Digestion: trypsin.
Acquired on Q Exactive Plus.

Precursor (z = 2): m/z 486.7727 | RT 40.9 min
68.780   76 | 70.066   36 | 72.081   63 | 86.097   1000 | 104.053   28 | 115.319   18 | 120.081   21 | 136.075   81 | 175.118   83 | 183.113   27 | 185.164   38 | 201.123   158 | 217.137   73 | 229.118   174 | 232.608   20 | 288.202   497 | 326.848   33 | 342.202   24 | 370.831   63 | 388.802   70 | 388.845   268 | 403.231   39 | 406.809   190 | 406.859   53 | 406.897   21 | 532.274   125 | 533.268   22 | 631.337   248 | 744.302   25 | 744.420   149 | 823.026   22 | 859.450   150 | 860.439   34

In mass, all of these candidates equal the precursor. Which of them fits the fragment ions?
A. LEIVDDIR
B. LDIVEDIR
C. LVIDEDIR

B fits best. b and y ions that find a matching peak: 4 for A, 9 for B and 5 for C.

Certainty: 99%
Labelled peaks: Imm-V = 72.08, Imm-L/I = 86.10, y1 = 175.12, a2 = 201.12, b2 = 229.12, y2 = 288.20, b3 = 342.20, y3 = 403.23, y4 = 532.27, y5 = 631.34, y6 = 744.42, y7 = 859.45